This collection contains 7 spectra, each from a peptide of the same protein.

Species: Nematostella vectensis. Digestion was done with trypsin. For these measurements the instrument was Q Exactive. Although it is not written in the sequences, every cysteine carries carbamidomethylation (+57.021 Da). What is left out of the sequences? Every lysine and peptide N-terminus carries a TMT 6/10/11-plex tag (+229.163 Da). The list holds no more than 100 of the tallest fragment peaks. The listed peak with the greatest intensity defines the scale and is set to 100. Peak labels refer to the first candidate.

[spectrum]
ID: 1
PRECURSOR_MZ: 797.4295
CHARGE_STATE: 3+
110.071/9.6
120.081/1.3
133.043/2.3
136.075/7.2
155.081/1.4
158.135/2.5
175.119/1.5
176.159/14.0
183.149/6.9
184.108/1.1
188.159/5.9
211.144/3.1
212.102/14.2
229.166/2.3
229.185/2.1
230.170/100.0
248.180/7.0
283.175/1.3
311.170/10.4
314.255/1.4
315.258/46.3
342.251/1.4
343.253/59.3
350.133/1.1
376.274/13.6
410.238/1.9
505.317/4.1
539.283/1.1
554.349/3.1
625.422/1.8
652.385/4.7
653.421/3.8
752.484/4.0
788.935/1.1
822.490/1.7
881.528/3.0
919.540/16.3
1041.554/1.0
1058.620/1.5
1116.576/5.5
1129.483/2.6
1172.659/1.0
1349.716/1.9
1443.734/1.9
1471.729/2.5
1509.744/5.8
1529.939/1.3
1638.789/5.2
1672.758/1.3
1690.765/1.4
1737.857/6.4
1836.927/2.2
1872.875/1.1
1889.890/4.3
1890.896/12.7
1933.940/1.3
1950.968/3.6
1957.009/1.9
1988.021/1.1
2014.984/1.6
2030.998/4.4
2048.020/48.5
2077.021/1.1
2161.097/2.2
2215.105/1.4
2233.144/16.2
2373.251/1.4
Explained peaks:
376.274	y1
505.317	y2
652.385	y3
822.490	y5
919.540	y6
1349.716	y9
1509.744	y10
1638.789	y11
1737.857	y12
1836.927	y13
1950.968	y14
2048.020	y15
343.253	b1
554.349	b3
653.421	b4
752.484	b5
881.528	b6
1041.554	b7
1471.729	b10
2014.984	b15
1058.620	y7-NH3
1172.659	y8-NH3
1933.940	y14-NH3
2030.998	y15-NH3
315.258	a1
625.422	a4
1443.734	a10
155.081	internal PG
184.108	internal PN-CO
212.102	internal PN
311.170	internal PNV
410.238	internal PNVV
539.283	internal PNVVE
120.081	imm. F
133.043	imm. C(cam)
230.170	whole tag
Best match: IPNVVECCNRPGLFEK [99%]

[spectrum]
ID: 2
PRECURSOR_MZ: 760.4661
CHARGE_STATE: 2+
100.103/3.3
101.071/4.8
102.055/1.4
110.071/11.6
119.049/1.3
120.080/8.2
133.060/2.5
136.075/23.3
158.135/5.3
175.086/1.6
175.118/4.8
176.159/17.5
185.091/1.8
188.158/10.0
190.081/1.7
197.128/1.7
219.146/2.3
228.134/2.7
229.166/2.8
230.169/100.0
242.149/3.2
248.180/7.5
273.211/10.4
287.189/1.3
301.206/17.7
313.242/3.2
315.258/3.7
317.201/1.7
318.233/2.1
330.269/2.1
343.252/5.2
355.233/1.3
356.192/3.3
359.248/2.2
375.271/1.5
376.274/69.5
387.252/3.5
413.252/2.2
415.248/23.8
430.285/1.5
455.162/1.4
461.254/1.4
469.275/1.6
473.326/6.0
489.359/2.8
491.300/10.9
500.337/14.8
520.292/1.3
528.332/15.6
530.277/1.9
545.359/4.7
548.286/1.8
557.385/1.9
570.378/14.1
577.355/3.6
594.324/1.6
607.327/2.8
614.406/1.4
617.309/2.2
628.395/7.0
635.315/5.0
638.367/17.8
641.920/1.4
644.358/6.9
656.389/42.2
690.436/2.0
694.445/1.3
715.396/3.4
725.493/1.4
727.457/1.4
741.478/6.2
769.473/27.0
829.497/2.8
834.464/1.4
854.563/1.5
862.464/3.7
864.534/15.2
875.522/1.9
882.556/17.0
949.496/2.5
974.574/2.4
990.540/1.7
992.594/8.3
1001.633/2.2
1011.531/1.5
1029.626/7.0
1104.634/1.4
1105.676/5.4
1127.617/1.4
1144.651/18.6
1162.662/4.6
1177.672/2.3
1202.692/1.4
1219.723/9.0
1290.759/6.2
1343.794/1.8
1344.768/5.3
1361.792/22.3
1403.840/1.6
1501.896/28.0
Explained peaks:
376.274	y1
491.300	y2
638.367	y3
864.534	y5
992.594	y6
1105.676	y7
1219.723	y8
301.206	b1
415.248	b2
528.332	b3
656.389	b4
769.473	b5
882.556	b6
1029.626	b7
1144.651	b8
359.248	y1-NH3
974.574	y6-H2O
1202.692	y8-NH3
1127.617	b8-NH3
273.211	a1
387.252	a2
500.337	a3
628.395	a4
741.478	a5
854.563	a6
1001.633	a7
228.134	internal NL
242.149	internal LQ
355.233	internal LQI
356.192	internal NLQ
469.275	internal NLQI
101.071	imm. Q
120.080	imm. F
230.169	whole tag
Best match: ANLQILFDK [99%]

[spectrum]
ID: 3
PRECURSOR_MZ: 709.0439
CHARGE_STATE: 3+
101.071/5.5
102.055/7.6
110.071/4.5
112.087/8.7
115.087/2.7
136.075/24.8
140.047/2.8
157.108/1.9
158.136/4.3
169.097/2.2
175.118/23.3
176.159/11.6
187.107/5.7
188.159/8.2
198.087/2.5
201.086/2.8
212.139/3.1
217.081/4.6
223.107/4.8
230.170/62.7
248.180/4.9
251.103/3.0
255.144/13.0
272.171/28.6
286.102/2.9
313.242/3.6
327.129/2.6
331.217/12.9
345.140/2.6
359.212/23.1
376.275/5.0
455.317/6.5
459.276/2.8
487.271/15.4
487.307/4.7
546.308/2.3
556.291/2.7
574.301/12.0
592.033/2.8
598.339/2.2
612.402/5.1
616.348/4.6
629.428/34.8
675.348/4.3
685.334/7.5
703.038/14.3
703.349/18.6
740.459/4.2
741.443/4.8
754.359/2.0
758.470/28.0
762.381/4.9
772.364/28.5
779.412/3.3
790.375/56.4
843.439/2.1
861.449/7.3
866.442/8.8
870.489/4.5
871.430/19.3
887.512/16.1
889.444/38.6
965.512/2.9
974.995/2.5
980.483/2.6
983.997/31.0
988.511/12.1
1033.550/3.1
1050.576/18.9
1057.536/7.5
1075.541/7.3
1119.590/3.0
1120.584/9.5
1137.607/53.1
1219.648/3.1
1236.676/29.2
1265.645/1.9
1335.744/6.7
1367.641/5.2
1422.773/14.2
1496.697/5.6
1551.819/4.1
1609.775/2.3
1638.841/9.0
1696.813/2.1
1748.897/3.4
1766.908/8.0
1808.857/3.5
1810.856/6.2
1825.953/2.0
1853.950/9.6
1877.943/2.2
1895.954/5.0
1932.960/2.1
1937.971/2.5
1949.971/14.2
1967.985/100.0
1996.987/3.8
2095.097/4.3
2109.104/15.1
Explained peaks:
175.118	y1
272.171	y2
629.428	y3
758.470	y4
887.512	y5
1050.576	y6
1137.607	y7
1236.676	y8
1335.744	y9
1422.773	y10
1551.819	y11
1638.841	y12
1766.908	y13
359.212	b1
487.271	b2
574.301	b3
703.349	b4
790.375	b5
889.444	b6
988.511	b7
1075.541	b8
1367.641	b10
1496.697	b11
1853.950	b12
157.108	y1-H2O
255.144	y2-NH3
612.402	y3-NH3
740.459	y4-H2O
741.443	y4-NH3
870.489	y5-NH3
1033.550	y6-NH3
1119.590	y7-H2O
1120.584	y7-NH3
1219.648	y8-NH3
1748.897	y13-H2O
556.291	b3-H2O
685.334	b4-H2O
772.364	b5-H2O
871.430	b6-H2O
1057.536	b8-H2O
331.217	a1
459.276	a2
546.308	a3
675.348	a4
762.381	a5
861.449	a6
1825.953	a12
703.038	precursor-H2O³⁺
169.097	internal SV-H2O
187.107	internal SV
217.081	internal SE
223.107	internal SY-CO
251.103	internal SY
327.129	internal QSE-H2O
345.140	internal QSE
455.317	internal KP
487.307	internal EK
598.339	internal EEK-H2O
616.348	internal EEK
779.412	internal YEEK
101.071	imm. Q
102.055	imm. E
112.087	imm. R-NH3
136.075	imm. Y
230.170	whole tag
Best match: EQSESVVSYEEKPR [99%]

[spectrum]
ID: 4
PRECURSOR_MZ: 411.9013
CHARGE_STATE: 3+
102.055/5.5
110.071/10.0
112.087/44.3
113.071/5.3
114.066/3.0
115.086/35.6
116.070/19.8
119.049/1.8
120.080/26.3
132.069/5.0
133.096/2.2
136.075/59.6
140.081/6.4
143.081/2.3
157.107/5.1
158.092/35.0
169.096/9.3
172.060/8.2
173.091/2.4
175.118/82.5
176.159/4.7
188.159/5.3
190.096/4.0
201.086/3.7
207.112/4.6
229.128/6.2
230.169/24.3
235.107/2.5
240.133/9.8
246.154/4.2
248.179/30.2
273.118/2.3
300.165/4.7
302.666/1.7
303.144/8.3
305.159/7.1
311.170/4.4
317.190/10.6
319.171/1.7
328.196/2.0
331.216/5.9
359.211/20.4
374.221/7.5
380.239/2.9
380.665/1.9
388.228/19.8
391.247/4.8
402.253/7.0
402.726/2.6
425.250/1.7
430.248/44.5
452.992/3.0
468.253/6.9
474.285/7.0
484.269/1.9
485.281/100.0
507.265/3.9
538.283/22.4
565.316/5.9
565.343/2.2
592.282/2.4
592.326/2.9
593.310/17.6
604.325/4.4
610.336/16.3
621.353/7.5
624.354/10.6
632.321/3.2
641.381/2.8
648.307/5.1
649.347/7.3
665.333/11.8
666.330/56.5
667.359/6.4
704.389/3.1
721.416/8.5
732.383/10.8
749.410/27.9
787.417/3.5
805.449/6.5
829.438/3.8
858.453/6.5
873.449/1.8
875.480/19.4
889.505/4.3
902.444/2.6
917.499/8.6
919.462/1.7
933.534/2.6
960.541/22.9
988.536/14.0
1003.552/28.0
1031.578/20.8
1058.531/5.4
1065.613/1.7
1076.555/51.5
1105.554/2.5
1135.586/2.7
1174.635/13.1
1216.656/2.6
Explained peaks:
175.118	y1
246.154	y2
317.190	y3
388.228	y4
485.281	y5
641.381	y6
402.726	y7²⁺
875.480	y8
359.211	b1
430.248	b2
593.310	b3
749.410	b4
917.499	b6
988.536	b7
157.107	y1-H2O
158.092	y1-NH3
229.128	y2-NH3
300.165	y3-NH3
468.253	y5-NH3
624.354	y6-NH3
787.417	y7-NH3
858.453	y8-NH3
732.383	b4-NH3
829.438	b5-NH3
331.216	a1
402.253	a2
565.316	a3
721.416	a4
889.505	a6
960.541	a7
115.086	internal AA-CO
143.081	internal AA
169.096	internal PA
207.112	internal AY-CO
235.107	internal AY
240.133	internal PAA
311.170	internal PAAA
102.055	imm. E
112.087	imm. R-NH3
136.075	imm. Y
230.169	whole tag
Best match: EAYRPAAAR [99%]

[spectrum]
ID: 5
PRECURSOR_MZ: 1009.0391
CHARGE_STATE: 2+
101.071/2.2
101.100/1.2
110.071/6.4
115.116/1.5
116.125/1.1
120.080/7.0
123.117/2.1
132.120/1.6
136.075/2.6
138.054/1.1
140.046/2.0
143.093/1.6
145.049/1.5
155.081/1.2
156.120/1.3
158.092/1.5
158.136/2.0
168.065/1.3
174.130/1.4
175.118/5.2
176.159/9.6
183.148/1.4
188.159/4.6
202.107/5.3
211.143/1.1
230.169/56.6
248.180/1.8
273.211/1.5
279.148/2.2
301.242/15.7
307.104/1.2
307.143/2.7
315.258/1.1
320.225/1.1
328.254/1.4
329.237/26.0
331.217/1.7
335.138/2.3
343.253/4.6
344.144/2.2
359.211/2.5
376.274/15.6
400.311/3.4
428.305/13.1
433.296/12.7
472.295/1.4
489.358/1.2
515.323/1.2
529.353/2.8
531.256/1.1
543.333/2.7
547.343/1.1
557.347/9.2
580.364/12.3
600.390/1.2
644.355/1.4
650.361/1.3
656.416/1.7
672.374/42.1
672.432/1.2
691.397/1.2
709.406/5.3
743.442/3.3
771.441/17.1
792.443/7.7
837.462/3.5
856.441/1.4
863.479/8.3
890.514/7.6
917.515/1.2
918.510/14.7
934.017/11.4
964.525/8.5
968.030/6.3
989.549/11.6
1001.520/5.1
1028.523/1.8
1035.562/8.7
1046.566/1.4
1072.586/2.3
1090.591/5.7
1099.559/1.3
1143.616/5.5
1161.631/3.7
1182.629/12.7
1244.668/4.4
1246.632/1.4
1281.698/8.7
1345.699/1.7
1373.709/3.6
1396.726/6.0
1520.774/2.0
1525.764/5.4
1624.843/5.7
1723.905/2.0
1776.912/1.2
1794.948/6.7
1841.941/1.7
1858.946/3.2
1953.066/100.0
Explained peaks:
376.274	y1
433.296	y2
580.364	y3
709.406	y4
856.441	y5
1028.523	y7
1099.559	y8
1246.632	y9
1345.699	y10
329.237	b1
428.305	b2
557.347	b3
672.374	b4
771.441	b5
918.510	b6
989.549	b7
1090.591	b8
1161.631	b9
691.397	y4-H2O
792.443	y5-CH4SO
863.479	y6-CH4SO
964.525	y7-CH4SO
1035.562	y8-CH4SO
1182.629	y9-CH4SO
1281.698	y10-CH4SO
1396.726	y11-CH4SO
1525.764	y12-CH4SO
1624.843	y13-CH4SO
1072.586	b8-H2O
1143.616	b9-H2O
1244.668	b10-CH4SO
1373.709	b11-CH4SO
1520.774	b12-CH4SO
301.242	a1
400.311	a2
529.353	a3
743.442	a5
890.514	a6
344.144	internal VED
120.080	imm. F
230.169	whole tag
Best match: VVEDVFATAM[Oxidation]EFGK [99%]

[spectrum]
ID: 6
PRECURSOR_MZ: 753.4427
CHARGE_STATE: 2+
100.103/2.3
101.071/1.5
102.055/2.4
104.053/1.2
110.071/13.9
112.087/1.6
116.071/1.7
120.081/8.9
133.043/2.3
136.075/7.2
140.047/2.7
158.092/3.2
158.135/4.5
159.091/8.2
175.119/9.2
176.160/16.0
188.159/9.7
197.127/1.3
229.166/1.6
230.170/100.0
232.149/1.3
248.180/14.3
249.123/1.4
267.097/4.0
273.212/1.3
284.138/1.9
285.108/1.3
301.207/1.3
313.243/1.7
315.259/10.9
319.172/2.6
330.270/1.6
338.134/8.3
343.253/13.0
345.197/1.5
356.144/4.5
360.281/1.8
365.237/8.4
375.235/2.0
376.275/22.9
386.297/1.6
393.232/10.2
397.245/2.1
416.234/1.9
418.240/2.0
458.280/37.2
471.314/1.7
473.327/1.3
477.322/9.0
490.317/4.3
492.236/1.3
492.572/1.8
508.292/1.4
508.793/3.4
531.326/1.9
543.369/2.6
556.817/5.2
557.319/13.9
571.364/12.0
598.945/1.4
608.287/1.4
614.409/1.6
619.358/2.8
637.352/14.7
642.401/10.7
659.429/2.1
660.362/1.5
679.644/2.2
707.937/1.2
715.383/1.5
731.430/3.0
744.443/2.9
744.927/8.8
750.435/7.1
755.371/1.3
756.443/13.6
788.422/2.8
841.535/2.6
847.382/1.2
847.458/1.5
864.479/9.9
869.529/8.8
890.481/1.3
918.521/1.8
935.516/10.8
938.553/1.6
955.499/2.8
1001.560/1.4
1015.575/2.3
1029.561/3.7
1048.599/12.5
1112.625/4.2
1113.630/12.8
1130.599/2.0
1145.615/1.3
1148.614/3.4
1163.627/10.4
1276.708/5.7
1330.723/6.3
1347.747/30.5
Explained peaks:
376.275	y1
477.322	y2
637.352	y3
750.435	y4
864.479	y5
935.516	y6
1048.599	y7
1163.627	y8
343.253	b1
458.280	b2
571.364	b3
642.401	b4
756.443	b5
869.529	b6
1029.561	b7
1130.599	b8
847.458	y5-NH3
1145.615	y8-H2O
315.259	a1
543.369	a3
614.409	a4
841.535	a6
1001.560	a7
744.927	precursor-NH3²⁺
133.043	imm. C(cam)
230.170	whole tag
Best match: LDLANLCTK [99%]

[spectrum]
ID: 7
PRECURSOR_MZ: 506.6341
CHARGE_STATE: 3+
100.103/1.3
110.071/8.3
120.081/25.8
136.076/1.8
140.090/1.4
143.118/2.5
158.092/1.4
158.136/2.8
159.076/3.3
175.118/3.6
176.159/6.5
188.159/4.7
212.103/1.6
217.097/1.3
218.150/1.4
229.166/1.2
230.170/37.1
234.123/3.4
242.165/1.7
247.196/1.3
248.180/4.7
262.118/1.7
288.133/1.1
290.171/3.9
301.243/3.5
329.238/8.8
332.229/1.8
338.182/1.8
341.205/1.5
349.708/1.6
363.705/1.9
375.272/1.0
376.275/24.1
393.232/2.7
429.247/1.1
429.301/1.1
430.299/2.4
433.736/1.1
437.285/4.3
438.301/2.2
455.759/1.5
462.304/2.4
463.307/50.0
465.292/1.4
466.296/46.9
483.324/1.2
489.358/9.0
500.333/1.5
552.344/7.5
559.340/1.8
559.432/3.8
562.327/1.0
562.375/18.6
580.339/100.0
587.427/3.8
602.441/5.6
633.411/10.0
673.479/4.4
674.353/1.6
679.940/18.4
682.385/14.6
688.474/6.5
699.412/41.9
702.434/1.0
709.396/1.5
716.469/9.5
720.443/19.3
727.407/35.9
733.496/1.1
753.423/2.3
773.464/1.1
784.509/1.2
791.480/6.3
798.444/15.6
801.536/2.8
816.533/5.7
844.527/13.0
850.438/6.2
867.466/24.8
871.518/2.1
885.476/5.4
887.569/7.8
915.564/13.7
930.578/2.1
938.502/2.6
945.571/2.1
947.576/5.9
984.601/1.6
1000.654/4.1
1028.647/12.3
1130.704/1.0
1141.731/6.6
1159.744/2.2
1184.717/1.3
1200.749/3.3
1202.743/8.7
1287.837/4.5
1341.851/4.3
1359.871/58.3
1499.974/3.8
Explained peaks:
376.275	y1
463.307	y2
562.375	y3
633.411	y4
720.443	y5
791.480	y6
329.238	b1
466.296	b2
580.339	b3
727.407	b4
798.444	b5
885.476	b6
702.434	y5-H2O
773.464	y6-H2O
562.327	b3-H2O
709.396	b4-H2O
867.466	b6-H2O
938.502	b7-H2O
301.243	a1
438.301	a2
552.344	a3
699.412	a4
159.076	internal AS
234.123	internal NF-CO
262.118	internal NF
110.071	imm. H
120.081	imm. F
230.170	whole tag
Best match: VHNFASAVSK [99%]

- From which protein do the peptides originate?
  AAA+ ATPase domain-containing protein (NEMVEDRAFT_v1g159788, A7RKK0).